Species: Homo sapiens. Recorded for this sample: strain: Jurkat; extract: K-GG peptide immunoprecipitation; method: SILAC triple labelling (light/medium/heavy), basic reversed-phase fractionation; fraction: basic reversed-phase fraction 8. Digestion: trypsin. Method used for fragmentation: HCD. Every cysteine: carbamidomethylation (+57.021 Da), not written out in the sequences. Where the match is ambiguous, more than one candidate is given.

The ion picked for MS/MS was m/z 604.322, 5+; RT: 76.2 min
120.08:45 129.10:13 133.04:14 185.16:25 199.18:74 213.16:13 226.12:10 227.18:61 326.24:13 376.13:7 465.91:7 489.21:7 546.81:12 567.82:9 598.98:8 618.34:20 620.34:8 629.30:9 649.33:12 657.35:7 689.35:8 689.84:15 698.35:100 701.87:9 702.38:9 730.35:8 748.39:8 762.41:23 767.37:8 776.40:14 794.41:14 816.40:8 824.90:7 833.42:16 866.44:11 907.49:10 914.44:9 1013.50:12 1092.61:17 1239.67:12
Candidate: ILVLVSHSQDFLNGVCTNIIHMHNKK - confident, 99%
Modified residues: only the fixed ones
Chemical formula: C133H217N39O37S2
Monoisotopic mass: 3016.5739 Da
Protein match: ATP-binding cassette sub-family F member 2 (ABCF2, Q9UG63)
Neutral mass: 3016.574 Da
Order not shown by the fragments: L4-D10, N18-I19, M22-K26
Fragment assignments:
m/z 657.35: y5
m/z 794.41: y6 +H
m/z 907.49: y7 +I
m/z 567.82: y9(2+) +NI
m/z 618.34: y10(2+) +T
m/z 698.35: y11(2+) +C
m/z 465.91: y11(3+)
m/z 776.40: y13(2+) +GV
m/z 833.42: y14(2+) +N
m/z 227.18: b2 +IL
m/z 326.24: b3 +V
m/z 1092.61: b10
m/z 546.81: b10(2+)
m/z 1239.67: b11 +F
m/z 620.34: b11(2+)
m/z 762.41: b14(2+) +LNG
m/z 129.10: y1-H2O
m/z 689.35: y11-H2O(2+)
m/z 689.84: y11-NH3(2+)
m/z 824.90: y14-NH3(2+)
m/z 199.18: a2
m/z 185.16: int. LV-CO
m/z 213.16: int. LV
m/z 376.13: int. CTN
m/z 489.21: int. CTNI
m/z 120.08: imm. F
m/z 133.04: imm. C(cam)